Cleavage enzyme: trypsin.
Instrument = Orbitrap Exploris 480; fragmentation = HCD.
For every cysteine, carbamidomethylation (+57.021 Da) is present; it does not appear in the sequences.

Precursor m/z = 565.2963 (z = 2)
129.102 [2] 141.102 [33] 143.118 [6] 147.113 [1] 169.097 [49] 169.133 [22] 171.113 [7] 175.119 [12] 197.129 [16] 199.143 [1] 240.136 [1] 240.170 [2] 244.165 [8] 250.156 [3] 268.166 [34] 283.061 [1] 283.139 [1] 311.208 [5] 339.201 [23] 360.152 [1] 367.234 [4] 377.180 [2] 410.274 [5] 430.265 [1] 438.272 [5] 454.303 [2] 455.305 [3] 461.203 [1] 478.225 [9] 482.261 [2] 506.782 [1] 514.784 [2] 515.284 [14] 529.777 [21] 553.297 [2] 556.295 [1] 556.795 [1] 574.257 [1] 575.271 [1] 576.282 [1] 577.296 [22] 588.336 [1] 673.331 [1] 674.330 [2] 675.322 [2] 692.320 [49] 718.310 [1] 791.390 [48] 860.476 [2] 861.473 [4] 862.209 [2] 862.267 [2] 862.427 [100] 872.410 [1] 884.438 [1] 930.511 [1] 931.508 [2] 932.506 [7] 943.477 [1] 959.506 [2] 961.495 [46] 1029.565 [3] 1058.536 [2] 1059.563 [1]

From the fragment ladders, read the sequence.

The neutral mass is 1128.578 Da for the 2+ precursor at m/z 565.2963.

y ladder from the C-terminus, baseline water + proton = 19.018:
y1 175.119: +156.101 = R
y3 377.180: +202.061 = a gap consistent with A + M, or D + S
y4 478.225: +101.045 = T
y5 577.296: +99.071 = V
y6 692.320: +115.024 = D
y7 791.390: +99.070 = V
y8 862.427: +71.037 = A
y9 961.495: +99.068 = V
Taking the last y ion from MH+ leaves 168.09 = a gap consistent with A + P

The b-ion series, read from the N-terminus, with a start of 1.007 (one proton):
b2 169.097: +168.090 = a gap consistent with A + P
b3 268.166: +99.069 = V
b4 339.201: +71.035 = A
b5 438.272: +99.071 = V
b6 553.297: +115.025 = D

Putting the steps together: {168.090}VAVDVT{202.061}R. This is not a full sequence.

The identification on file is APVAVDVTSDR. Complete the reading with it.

168.090 = AP (calculated 168.090)
202.061 = SD (calculated 202.059)
Peptide mass: 1128.578 Da (calculated).

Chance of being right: 99%
Ion assignments:
- 141.10: a2
- 143.12: VA-CO internal
- 169.10: b2
- 169.13: PV-CO internal
- 171.11: VA internal
- 175.12: y1
- 197.13: PV internal
- 240.17: a3
- 250.16: b3-H2O
- 268.17: b3
- 311.21: a4
- 339.20: b4
- 360.15: y3-NH3
- 367.23: PVAV internal
- 377.18: y3
- 410.27: a5
- 438.27: b5
- 461.20: y4-NH3
- 478.23: y4
- 482.26: PVAVD internal
- 529.78: y10++
- 553.30: b6
- 556.30: p-H2O++
- 556.80: p-H2O++ isotope
- 577.30: y5
- 692.32: y6
- 791.39: y7
- 862.43: y8
- 943.48: y9-H2O
- 961.50: y9